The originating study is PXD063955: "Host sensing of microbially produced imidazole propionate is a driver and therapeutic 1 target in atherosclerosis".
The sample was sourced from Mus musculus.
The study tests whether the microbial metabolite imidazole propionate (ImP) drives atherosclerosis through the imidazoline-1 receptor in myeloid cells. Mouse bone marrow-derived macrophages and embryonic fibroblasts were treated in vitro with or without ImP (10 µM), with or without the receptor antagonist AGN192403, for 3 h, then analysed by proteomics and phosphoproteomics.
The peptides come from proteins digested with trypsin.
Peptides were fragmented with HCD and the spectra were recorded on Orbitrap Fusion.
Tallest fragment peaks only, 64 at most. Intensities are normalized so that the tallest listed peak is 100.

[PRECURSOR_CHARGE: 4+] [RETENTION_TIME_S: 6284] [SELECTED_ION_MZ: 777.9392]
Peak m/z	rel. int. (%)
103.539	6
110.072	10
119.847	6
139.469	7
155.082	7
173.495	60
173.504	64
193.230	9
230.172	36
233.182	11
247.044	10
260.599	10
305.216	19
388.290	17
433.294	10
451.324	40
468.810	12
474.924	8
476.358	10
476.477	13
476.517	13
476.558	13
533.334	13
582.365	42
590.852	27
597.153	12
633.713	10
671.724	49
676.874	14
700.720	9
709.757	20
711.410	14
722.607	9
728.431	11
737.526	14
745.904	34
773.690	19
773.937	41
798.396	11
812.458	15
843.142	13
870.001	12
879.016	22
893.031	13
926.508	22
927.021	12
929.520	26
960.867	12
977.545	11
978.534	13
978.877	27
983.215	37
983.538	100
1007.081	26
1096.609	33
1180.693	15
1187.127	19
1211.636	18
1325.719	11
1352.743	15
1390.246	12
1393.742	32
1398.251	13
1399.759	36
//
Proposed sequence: [TMTpro]-K[TMTpro]GAAEDGDK[TMTpro]LDIGNTEMK[TMTpro], probability 99%
PTMs: a TMTpro tag on the N-terminus, a TMTpro tag on K1, a TMTpro tag on K9 and a TMTpro tag on K18
Molecular formula: C109[13C]28H230N26[15N]8O43S
Calculated monoisotopic mass: 3107.7279 Da
Error: -0.1 ppm
Matched intensity: 48%
Bond coverage: 15 of 17
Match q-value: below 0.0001
Measured neutral mass: 3107.728 Da
Peak assignments:
y1 +K[TMTpro]: 451.324
y2 +M: 582.365
y3 +E: 711.410
y4 +T: 812.458
y5 +N: 926.508
y6 +G: 983.538
y7 +I: 1096.609
y8 +D: 1211.636
y10^2 +K[TMTpro]L: 879.016
b1 +[TMTpro]-K[TMTpro]: 737.526
b3^2 +GA: 433.294
b4^2 +A: 468.810
b5^2 +E: 533.334
b6 +D: 1180.693
b6^2: 590.852
b8 +GD: 1352.743
b8^2: 676.874
b9^2 +K[TMTpro]: 893.031
b11^2 +LD: 1007.081
b11^3: 671.724
b13^3 +IG: 728.431
b16^3 +NTE: 843.142
y10-H2O^2: 870.001
prec-NH3^4: 773.690
whole tag: 305.216
prec-NH3^4 M+1: 773.937